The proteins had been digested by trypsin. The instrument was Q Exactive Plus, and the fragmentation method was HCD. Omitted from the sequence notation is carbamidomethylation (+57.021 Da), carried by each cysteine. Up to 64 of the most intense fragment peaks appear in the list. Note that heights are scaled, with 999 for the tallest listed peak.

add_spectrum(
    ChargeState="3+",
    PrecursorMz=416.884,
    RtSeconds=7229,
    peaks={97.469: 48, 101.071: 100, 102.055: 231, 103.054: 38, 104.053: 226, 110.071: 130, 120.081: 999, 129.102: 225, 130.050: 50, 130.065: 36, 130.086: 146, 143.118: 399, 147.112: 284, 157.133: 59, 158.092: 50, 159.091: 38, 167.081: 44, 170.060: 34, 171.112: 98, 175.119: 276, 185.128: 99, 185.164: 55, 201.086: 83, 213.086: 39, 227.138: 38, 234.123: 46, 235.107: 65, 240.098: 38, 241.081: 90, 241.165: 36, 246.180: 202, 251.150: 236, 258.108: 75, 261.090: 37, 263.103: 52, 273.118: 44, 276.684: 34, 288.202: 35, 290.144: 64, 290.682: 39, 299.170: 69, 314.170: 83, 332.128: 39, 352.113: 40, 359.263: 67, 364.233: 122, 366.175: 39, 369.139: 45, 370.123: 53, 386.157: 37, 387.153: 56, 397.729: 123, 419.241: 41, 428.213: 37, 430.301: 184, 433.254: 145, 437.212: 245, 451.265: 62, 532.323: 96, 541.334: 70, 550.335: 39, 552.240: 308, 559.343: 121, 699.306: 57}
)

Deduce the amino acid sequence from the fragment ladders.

With a charge of 3+, the precursor at m/z 416.884 amounts to 1247.630 Da as a neutral molecule.

For the y series, read from the C-terminus and start from water plus a proton (19.018):
y1 175.119: +156.101 = R
y2 290.144: +115.025 = D
y3 437.212: +147.068 = F
y4 552.240: +115.028 = D
y5 699.306: +147.066 = F
Remainder from the last y ion to MH+: 549.33 = unidentified residues

Take a proton (1.007) as the start and read the b series from the N-terminus:
b2 251.150: +250.143 = tentatively H + L/I, order unknown
b3 364.233: +113.083 = L/I
b4 451.265: +87.032 = S
b5 550.335: +99.070 = V

Together the steps give <250.143>LSVFDFDR, with each open stretch written as its mass. Each L may be isoleucine.

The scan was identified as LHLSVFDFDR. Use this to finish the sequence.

LH weighs 250.143, for the gap of 250.143.
Whole peptide: calculated 1247.630 Da, measured 1247.630.

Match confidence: 99%
Peaks accounted for: {"Imm-H": 110.071, "Imm-F": 120.081, "y1-NH3": 158.092, "y1": 175.119, "int FD-CO": 235.107, "b2": 251.150, "int FD": 263.103, "y2-NH3": 273.118, "y2": 290.144, "b3": 364.233, "b4-H2O": 433.254, "y3": 437.212, "b4": 451.265, "b5-H2O": 532.323, "b5": 550.335, "y4": 552.240, "y5": 699.306}